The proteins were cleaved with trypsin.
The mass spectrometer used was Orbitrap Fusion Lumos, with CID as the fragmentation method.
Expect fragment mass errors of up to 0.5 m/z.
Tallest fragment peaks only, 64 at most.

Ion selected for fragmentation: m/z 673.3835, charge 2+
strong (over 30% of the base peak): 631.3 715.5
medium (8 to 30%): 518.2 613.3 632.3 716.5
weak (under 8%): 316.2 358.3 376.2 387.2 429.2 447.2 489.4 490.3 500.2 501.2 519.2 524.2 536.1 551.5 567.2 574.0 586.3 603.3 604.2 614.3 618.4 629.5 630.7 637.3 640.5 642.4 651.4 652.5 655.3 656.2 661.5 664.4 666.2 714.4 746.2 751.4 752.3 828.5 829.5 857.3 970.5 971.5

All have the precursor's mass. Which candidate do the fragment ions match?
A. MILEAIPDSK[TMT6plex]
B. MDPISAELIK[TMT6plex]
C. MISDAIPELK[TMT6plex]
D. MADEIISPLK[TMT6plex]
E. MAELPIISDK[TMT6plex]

C; MISDAIPELK[TMT6plex]. Matched b and y fragment ions: 4 for A, 4 for B, 11 for C, 6 for D and 3 for E.

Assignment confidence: high, 99%
Annotated peaks: [(376.2, "y_1"), (489.4, "y_2"), (500.2, "b_5-H2O"), (501.2, "b_5-H2O isotope"), (518.2, "b_5"), (519.2, "b_5 isotope"), (603.3, "a_6"), (613.3, "b_6-H2O"), (614.3, "b_6-H2O isotope"), (631.3, "b_6"), (632.3, "b_6 isotope"), (664.4, "parent-H2O 2+"), (715.5, "y_4"), (716.5, "y_4 isotope"), (828.5, "y_5"), (829.5, "y_5 isotope"), (970.5, "b_9"), (971.5, "b_9 isotope")]